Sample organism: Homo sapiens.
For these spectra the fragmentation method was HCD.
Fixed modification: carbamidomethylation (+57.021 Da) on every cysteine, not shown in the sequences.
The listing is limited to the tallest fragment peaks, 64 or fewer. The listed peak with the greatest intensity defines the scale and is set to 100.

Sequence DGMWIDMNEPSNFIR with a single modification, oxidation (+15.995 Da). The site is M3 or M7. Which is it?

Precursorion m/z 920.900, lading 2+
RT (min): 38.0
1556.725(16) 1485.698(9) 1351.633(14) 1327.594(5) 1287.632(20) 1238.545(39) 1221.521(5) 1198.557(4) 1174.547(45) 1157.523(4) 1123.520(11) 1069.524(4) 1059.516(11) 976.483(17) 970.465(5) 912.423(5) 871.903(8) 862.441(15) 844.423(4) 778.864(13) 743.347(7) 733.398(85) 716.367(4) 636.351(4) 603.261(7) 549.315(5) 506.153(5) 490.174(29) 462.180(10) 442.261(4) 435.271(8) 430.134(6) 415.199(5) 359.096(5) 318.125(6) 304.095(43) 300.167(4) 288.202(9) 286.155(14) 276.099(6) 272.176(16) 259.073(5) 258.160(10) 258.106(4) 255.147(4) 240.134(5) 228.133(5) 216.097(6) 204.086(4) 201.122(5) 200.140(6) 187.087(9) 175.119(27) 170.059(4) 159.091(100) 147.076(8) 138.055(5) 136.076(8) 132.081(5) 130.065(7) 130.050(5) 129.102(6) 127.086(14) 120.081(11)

DGMWIDM(ox)NEPSNFIR, modified at M7. b3+ at 304.095, b4+ at 490.174 and y10+ at 1238.545 can be explained by M7 but not by M3.

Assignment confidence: high, 99%
Matched peaks: 120.081 (F immonium) | 159.091 (W immonium) | 175.119 (y1+) | 276.099 (a3+) | 288.202 (y2+) | 304.095 (b3+) | 318.125 (int(MW)) | 415.199 (int(WID)) | 435.271 (y3+) | 462.180 (a4+) | 490.174 (b4+) | 506.153 (int(DM(ox)NE)) | 549.315 (y4+) | 603.261 (b5+) | 636.351 (y5+) | 716.367 (y6-NH3+) | 733.398 (y6+) | 844.423 (y7-H2O+) | 862.441 (y7+) | 976.483 (y8+) | 1059.516 (y9-CH4SO+) | 1123.520 (y9+) | 1174.547 (y10-CH4SO+) | 1221.521 (y10-NH3+) | 1238.545 (y10+) | 1287.632 (y11-CH4SO+) | 1351.633 (y11+)